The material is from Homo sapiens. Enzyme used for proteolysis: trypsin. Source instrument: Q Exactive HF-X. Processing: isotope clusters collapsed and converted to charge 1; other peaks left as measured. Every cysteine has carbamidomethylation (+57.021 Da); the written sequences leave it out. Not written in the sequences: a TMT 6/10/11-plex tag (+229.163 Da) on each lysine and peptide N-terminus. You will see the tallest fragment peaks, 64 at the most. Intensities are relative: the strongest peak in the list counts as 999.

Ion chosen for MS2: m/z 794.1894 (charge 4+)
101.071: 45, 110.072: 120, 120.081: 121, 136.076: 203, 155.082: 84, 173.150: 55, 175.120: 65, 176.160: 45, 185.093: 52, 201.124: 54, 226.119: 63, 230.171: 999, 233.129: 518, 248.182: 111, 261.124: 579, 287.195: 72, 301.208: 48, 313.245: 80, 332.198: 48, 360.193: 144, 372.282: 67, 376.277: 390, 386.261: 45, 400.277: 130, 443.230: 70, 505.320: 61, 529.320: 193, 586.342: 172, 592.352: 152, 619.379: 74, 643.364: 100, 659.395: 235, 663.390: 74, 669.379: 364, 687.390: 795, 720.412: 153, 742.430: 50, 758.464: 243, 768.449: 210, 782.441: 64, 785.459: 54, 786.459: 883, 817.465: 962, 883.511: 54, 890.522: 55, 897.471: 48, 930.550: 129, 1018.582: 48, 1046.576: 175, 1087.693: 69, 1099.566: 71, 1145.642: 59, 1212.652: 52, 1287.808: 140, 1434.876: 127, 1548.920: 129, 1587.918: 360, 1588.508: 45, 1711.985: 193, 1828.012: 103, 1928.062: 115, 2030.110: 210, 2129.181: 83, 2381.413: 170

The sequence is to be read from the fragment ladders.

Neutral mass 3172.728 Da (precursor m/z 794.1894, 4+).

From a start of water plus a proton (19.018), the y ions read from the C-terminal end:
y1 376.277: +357.259 = K(+229.16)
y2 505.320: +129.043 = E
y3 592.352: +87.032 = S
y4 663.390: +71.038 = A
y5 720.412: +57.022 = G
y6 817.465: +97.053 = P
y7 930.550: +113.085 = L/I
y8 1287.808: +357.258 = K(+229.16)
y9 1434.876: +147.068 = F
y10 1548.920: +114.044 = N
y11 1711.985: +163.065 = Y
y13 1928.062: +216.077 = a gap (could be D + T, or E + S, in either order)
What is left from the last y ion to MH+: 1245.67 = a gap, left open

b ions: N-terminus first, starting mass one proton (1.007):
b1 287.195: +286.188 = G with the terminal +229.16
b2 400.277: +113.082 = L/I
b3 529.320: +129.043 = E
b4 586.342: +57.022 = G
b5 687.390: +101.048 = T
b6 786.459: +99.069 = V
b7 883.511: +97.052 = P
b8 1046.576: +163.065 = Y
b9 1145.642: +99.066 = V

Joining the ladders at b 1145.642 and y 1928.062: 101.04 = T

Result: GLEGTVPYVT[216.077 Da]YNFKLPGASEK, incomplete where a mass is shown. Any L could be I.

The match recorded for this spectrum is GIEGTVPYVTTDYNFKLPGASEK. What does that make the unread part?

TD accounts for the 216.077 gap (calc. 216.075).
The peptide's calculated mass is 3172.726 Da.

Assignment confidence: 99%
Peak assignments:
376.277	y1
505.320	y2
592.352	y3
663.390	y4
332.198	y4++
720.412	y5
817.465	y6
930.550	y7
1287.808	y8
1434.876	y9
1548.920	y10
1711.985	y11
1928.062	y13
643.364	y13+++
287.195	b1
400.277	b2
529.320	b3
586.342	b4
687.390	b5
786.459	b6
883.511	b7
1046.576	b8
1145.642	b9
669.379	b5-H2O
768.449	b6-H2O
372.282	a2
659.395	a5
758.464	a6
1018.582	a8
155.082	internal-PG
201.124	internal-TV
226.119	internal-PGA
233.129	internal-PY-CO
261.124	internal-PY
360.193	internal-VPY
619.379	internal-NFK
782.441	internal-YNFK
120.081	immonium F
136.076	immonium Y
230.171	tag ion